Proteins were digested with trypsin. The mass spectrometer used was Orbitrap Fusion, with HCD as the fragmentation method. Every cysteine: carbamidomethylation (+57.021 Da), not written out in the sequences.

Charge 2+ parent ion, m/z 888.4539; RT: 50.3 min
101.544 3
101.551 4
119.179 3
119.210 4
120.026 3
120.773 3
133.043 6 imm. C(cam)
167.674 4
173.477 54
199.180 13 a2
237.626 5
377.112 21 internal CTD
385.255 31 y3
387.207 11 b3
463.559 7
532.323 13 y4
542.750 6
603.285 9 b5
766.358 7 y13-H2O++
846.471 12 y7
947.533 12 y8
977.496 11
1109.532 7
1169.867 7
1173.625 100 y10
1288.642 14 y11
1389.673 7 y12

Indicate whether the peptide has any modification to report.
No, nothing to report.

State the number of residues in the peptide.
15 residues long.

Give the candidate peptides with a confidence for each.
IICTDPETNSLFPLR
Probability correct: 99%

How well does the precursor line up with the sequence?
Expected m/z 888.4535; deviation +0.5 ppm.